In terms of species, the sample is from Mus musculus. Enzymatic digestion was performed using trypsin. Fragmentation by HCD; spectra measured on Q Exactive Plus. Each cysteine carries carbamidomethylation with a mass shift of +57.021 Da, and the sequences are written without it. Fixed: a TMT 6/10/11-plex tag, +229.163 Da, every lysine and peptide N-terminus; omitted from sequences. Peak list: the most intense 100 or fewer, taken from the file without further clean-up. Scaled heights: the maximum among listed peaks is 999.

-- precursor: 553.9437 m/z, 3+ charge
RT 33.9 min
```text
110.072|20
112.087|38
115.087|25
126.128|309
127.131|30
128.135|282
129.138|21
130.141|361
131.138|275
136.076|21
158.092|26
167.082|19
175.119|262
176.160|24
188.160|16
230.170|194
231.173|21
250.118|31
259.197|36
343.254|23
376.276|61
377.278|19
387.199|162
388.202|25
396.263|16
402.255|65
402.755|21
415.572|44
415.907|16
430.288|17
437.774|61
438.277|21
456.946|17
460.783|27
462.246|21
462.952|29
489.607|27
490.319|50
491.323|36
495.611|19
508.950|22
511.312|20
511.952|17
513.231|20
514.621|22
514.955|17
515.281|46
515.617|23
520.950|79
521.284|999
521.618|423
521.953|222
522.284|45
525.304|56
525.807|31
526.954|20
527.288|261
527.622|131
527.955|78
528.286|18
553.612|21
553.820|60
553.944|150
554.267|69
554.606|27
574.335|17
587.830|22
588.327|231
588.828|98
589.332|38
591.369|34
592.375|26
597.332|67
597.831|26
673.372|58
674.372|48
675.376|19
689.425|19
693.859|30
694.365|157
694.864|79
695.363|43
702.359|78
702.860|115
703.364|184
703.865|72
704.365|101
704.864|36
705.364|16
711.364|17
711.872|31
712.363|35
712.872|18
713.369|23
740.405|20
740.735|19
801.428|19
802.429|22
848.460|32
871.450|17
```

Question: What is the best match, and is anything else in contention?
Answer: GFKEEGS[+79.9663]PDR, 98%

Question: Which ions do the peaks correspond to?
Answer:
ion	m/z
precursor-H3PO4+++	521.284
precursor-H3PO4+++ 13C	521.618
reporter ion	130.141
reporter ion	126.128
reporter ion	128.135
reporter ion	131.138
y1	175.119
b7-H3PO4++	588.327
precursor-H3PO4+++ 13C2	521.953
tag ion	230.170
y3	387.199
b9-H3PO4++	694.365
precursor+++	553.944
b7-H3PO4++ 13C	588.828
b9-H3PO4++ 13C	694.864
KEEG internal	673.372
b5++	525.304
KEEG internal 13C	674.372
precursor-H3PO4+++ 13C3	522.284
b9-H3PO4++ 13C2	695.363
immonium R-NH3	112.087
b7-H3PO4++ 13C2	589.332
a1	259.197
b5++ 13C	525.807
reporter ion	127.131
b4++	460.783
y1-NH3	158.092
y3 13C	388.202
reporter ion	129.138
tag ion 13C	231.173
KEEG internal 13C2	675.376
b3++	396.263

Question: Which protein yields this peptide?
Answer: Golgin subfamily A member 3 (Golga3, P55937), residues 54 to 63.